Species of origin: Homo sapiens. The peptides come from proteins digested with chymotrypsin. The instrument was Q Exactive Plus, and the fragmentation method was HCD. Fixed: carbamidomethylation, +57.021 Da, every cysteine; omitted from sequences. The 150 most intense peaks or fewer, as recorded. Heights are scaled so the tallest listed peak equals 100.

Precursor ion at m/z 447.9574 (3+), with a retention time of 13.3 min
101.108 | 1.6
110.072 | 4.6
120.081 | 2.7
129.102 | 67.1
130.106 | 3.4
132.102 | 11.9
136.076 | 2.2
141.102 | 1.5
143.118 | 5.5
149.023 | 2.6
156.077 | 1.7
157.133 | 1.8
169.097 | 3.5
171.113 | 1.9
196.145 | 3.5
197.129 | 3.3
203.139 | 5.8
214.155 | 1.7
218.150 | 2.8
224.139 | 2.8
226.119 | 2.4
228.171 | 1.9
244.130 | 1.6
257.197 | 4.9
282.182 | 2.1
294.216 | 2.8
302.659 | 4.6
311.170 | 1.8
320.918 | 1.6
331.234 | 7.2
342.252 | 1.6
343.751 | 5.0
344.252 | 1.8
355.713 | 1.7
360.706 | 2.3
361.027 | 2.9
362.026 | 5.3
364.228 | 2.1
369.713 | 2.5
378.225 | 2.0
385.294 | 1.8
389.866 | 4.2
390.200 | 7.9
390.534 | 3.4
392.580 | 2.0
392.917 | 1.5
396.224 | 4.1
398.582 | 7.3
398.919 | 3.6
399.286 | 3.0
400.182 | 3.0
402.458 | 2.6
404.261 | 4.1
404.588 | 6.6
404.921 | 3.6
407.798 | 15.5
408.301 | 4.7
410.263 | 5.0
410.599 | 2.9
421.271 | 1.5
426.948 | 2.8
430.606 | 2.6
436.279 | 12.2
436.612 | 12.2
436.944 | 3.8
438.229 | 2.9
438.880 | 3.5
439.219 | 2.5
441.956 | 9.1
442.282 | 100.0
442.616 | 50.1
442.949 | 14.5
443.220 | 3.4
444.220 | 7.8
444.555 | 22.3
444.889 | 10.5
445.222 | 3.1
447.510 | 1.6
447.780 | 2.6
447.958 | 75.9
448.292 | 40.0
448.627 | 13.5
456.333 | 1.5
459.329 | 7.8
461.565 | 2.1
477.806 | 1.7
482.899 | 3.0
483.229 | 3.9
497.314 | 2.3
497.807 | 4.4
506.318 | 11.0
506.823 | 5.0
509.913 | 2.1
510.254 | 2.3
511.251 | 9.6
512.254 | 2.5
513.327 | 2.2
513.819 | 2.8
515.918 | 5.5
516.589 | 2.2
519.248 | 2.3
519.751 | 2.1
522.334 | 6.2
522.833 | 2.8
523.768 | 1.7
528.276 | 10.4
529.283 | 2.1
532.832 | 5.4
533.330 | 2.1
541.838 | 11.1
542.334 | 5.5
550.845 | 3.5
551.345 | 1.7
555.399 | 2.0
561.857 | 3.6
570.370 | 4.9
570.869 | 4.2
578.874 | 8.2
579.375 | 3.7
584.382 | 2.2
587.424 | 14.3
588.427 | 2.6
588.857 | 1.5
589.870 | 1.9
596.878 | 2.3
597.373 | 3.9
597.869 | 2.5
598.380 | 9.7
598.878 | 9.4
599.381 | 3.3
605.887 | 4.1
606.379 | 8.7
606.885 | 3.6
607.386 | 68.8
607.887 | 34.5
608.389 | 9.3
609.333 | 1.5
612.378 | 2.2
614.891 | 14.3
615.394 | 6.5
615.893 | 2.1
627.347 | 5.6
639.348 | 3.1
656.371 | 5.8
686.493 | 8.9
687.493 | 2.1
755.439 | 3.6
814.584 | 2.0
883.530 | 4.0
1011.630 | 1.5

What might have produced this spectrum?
{"KGLNDKVKKKAL": "99%"}

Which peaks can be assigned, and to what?
a1 101.108
y1 132.102
b3-H2O²⁺ 141.102
internal-GL-CO 143.118
b2-NH3 169.097
internal-GL 171.113
y2 203.139
internal-KV 228.171
internal-DK 244.130
internal-KK 257.197
b3-NH3 282.182
y5²⁺ 294.216
y3 331.234
y6²⁺ 343.751
y6²⁺ 13C 344.252
b7-NH3²⁺ 369.713
b7²⁺ 378.225
internal-KKK 385.294
b4-NH3 396.224
y7-NH3²⁺ 399.286
internal-GLND 400.182
y7²⁺ 407.798
y7²⁺ 13C 408.301
precursor-H2O³⁺ 441.956
precursor-NH3³⁺ 442.282
precursor-NH3³⁺ 13C 442.616
precursor-NH3³⁺ 13C2 442.949
precursor³⁺ 447.958
precursor³⁺ 13C 448.292
precursor³⁺ 13C2 448.627
internal-KKKA 456.333
y4 459.329
b9-H2O²⁺ 497.314
b9-NH3²⁺ 497.807
b9²⁺ 506.318
b9²⁺ 13C 506.823
b5-NH3 511.251
b5-NH3 13C 512.254
y9-H2O²⁺ 513.327
y9-NH3²⁺ 513.819
y9²⁺ 522.334
y9²⁺ 13C 522.833
b5 528.276
b5 13C 529.283
b10-NH3²⁺ 561.857
b10²⁺ 570.370
b10²⁺ 13C 570.869
y10²⁺ 578.874
y10²⁺ 13C 579.375
y5 587.424
y5 13C 588.427
b11-H2O²⁺ 596.878
b11-NH3²⁺ 597.373
b11-NH3²⁺ 13C 597.869
y11-H2O²⁺ 598.380
y11-H2O²⁺ 13C 598.878
y11-H2O²⁺ 13C2 599.381
b11²⁺ 605.887
y11²⁺ 607.386
y11²⁺ 13C 607.887
y11²⁺ 13C2 608.389
b6-NH3 639.348
b6 656.371
y6 686.493
y6 13C 687.493
b7 755.439
y7 814.584
b8 883.530
b9 1011.630

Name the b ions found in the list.
b5, b6, b7, b8, b9, b10 and b11.

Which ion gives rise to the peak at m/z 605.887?
The peak at m/z 605.887 is b11²⁺: the first 11 residues (KGLNDKVKKKA), charge 2+.